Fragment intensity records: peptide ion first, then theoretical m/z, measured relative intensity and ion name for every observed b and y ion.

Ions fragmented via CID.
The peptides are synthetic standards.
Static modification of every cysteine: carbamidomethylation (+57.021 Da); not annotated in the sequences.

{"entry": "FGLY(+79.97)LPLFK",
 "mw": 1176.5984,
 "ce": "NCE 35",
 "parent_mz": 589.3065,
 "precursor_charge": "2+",
 "ions": [[205.097,9,"b2"],[294.181,10,"y2"],[318.181,7,"b3"],[407.265,3,"y3"],[487.262,100,"y7(2+)"],[504.318,46,"y4"],[561.211,25,"b4"],[617.402,32,"y5"],[674.295,19,"b5"],[771.348,3,"b6"],[860.432,71,"y6"],[884.432,14,"b7"],[973.516,21,"y7"],[1030.537,23,"y8"],[1031.500,18,"b8"]]}

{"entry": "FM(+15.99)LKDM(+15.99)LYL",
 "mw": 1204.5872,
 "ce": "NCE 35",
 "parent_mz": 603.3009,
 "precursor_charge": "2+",
 "ions": [[295.165,23,"y2"],[408.249,7,"y3"],[456.249,11,"y7(2+)"],[529.767,3,"y8(2+)"],[536.290,3,"b4"],[537.754,100,"b8(2+)"],[555.285,1,"y4"],[651.317,2,"b5"],[670.312,1,"y5"],[798.407,10,"y6"],[911.491,52,"y7"],[1074.500,5,"b8"]]}

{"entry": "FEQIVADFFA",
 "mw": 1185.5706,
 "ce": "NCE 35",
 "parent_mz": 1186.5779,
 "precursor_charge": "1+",
 "ions": [[405.177,2,"b3"],[518.261,2,"b4"],[617.329,7,"b5"],[669.324,3,"y6"],[688.366,6,"b6"],[782.408,2,"y7"],[803.393,9,"b7"],[910.467,2,"y8"],[950.462,60,"b8"],[1039.510,8,"y9"],[1097.530,100,"b9"]]}

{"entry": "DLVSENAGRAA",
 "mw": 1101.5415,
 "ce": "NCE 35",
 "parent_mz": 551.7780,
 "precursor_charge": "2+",
 "ions": [[161.092,5,"y2"],[223.130,1,"y5(2+)"],[229.118,31,"b2"],[280.151,2,"y6(2+)"],[317.193,8,"y3"],[328.187,28,"b3"],[344.672,2,"y7(2+)"],[374.215,35,"y4"],[388.188,3,"y8(2+)"],[415.219,9,"b4"],[437.723,31,"y9(2+)"],[445.252,21,"y5"],[471.736,71,"b9(2+)"],[494.265,14,"y10(2+)"],[507.254,100,"b10(2+)"],[544.261,4,"b5"],[559.295,22,"y6"],[658.304,7,"b6"],[688.337,23,"y7"],[729.341,17,"b7"],[775.369,91,"y8"],[786.363,7,"b8"],[874.438,23,"y9"],[942.464,38,"b9"],[1013.501,2,"b10"]]}

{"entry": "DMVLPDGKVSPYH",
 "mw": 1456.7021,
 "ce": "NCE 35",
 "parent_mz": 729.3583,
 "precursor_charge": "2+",
 "ions": [[247.075,15,"b2"],[319.140,1,"y2"],[346.143,30,"b3"],[416.193,5,"y3"],[428.715,2,"b8(2+)"],[459.227,8,"b4"],[500.248,20,"y9(2+)"],[503.225,4,"y4"],[556.280,17,"b5"],[570.292,1,"b11(2+)"],[602.293,3,"y5"],[606.325,8,"y11(2+)"],[651.824,1,"b12(2+)"],[671.845,8,"y12(2+)"],[787.410,7,"y7"],[902.437,3,"y8"],[955.492,4,"b9"],[999.489,100,"y9"],[1042.524,6,"b10"],[1112.573,9,"y10"],[1211.642,1,"y11"],[1302.640,7,"b12"]]}

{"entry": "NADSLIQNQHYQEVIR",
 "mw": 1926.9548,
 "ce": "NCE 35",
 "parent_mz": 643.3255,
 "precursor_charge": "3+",
 "ions": [[186.087,1,"b2"],[301.114,2,"b3"],[388.146,2,"b4"],[472.751,2,"y7(2+)"],[501.230,6,"b5"],[536.780,1,"y8(2+)"],[593.802,12,"y9(2+)"],[614.314,5,"b6"],[657.831,17,"y10(2+)"],[714.373,48,"y11(2+)"],[742.373,2,"b7"],[771.353,18,"b13(2+)"],[807.436,1,"y6"],[814.431,29,"y13(2+)"],[871.945,100,"y14(2+)"],[907.463,2,"y15(2+)"]]}

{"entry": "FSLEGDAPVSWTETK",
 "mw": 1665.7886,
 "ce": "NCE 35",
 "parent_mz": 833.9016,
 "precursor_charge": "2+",
 "ions": [[248.160,2,"y2"],[348.192,2,"b3"],[377.203,3,"y3"],[474.245,2,"y8(2+)"],[477.234,10,"b4"],[478.251,15,"y4"],[509.764,1,"y9(2+)"],[534.256,2,"b5"],[567.277,2,"y10(2+)"],[649.283,14,"b6"],[660.309,3,"y12(2+)"],[664.330,10,"y5"],[716.851,17,"y13(2+)"],[720.320,20,"b7"],[751.362,32,"y6"],[760.367,5,"y14(2+)"],[817.373,9,"b8"],[850.430,3,"y7"],[916.441,11,"b9"],[947.483,100,"y8"],[1003.473,5,"b10"],[1018.520,34,"y9"],[1133.547,13,"y10"],[1189.552,5,"b11"],[1190.569,45,"y11"],[1290.600,2,"b12"],[1319.611,14,"y12"],[1419.643,2,"b13"],[1432.695,1,"y13"],[1520.690,3,"b14"]]}

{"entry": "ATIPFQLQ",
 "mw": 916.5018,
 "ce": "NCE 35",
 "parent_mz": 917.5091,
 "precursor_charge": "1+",
 "ions": [[388.219,2,"y3"],[530.297,2,"b5"],[632.340,100,"y5"],[658.356,5,"b6"],[745.424,10,"y6"],[771.440,10,"b7"]]}

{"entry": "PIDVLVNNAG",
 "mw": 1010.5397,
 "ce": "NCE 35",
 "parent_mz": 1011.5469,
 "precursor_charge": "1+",
 "ions": [[326.171,13,"b3"],[425.239,13,"b4"],[474.231,3,"y5"],[538.324,36,"b5"],[587.315,10,"y6"],[637.392,58,"b6"],[686.383,5,"y7"],[751.435,26,"b7"],[801.410,2,"y8"],[865.478,36,"b8"],[936.515,100,"b9"]]}

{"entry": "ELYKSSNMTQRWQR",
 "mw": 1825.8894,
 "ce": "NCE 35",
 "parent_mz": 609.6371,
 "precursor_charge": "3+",
 "ions": [[243.134,1,"b2"],[560.277,2,"y8(2+)"],[591.777,4,"b10(2+)"],[603.793,100,"y9(2+)"],[647.309,36,"y10(2+)"],[711.357,19,"y11(2+)"],[792.889,24,"y12(2+)"],[826.896,1,"b13(2+)"]]}

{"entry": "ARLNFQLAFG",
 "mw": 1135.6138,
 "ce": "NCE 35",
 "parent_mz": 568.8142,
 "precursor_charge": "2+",
 "ions": [[223.108,14,"y2"],[294.145,3,"y3"],[407.229,2,"y4"],[422.245,3,"b7(2+)"],[455.272,2,"b4"],[457.764,13,"b8(2+)"],[531.298,100,"b9(2+)"],[533.296,6,"y9(2+)"],[535.287,5,"y5"],[602.341,3,"b5"],[730.399,5,"b6"],[843.484,9,"b7"],[914.521,41,"b8"]]}